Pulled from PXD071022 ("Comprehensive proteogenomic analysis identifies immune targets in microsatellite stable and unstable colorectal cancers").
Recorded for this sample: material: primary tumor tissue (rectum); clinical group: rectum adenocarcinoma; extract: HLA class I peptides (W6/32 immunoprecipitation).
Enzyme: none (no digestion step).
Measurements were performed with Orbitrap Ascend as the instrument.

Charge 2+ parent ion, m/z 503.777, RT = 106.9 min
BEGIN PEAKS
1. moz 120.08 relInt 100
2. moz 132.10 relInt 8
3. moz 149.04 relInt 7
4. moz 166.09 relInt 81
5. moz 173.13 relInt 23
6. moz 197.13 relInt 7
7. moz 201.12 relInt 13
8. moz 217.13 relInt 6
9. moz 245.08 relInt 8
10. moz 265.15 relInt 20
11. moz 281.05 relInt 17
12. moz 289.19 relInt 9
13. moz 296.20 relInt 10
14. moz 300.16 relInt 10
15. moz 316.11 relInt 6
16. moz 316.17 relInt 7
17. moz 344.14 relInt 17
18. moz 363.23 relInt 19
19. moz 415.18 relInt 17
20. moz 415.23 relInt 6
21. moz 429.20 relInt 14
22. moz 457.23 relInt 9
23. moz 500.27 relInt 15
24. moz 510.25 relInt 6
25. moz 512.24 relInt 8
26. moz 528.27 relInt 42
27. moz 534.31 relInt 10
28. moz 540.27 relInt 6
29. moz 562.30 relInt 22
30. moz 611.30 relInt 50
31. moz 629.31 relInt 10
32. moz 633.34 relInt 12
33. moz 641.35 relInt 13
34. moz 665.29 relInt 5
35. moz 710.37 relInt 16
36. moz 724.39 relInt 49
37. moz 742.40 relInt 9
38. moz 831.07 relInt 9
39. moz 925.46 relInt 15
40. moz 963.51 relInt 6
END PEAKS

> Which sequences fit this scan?
LADEVITVF, 0.99

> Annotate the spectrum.
120.08 = imm. F | 166.09 = y1 | 724.39 = b7-H2O | 528.27 = b5 | 173.13 = int(TV-CO) | 265.15 = y2 | 415.18 = int(ADEV) | 344.14 = int(DEV) | 500.27 = a5 | 429.20 = b4 | 201.12 = int(TV) | 641.35 = b6 | 300.16 = b3 | 457.23 = int(DEVI) | 742.40 = b7 | 245.08 = int(DE) | 316.11 = int(ADE) | 510.25 = b5-H2O

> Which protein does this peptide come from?
Endophilin-B1 (SH3GLB1, Q9Y371), residues 327 to 335.

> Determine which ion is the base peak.
m/z 120.08 = imm. F; the immonium ion of phenylalanine.

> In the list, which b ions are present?
b3, b4, b5, b6 and b7.

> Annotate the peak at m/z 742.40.
The ion b7 accounts for m/z 742.40: the first 7 residues (LADEVIT), charge 1+.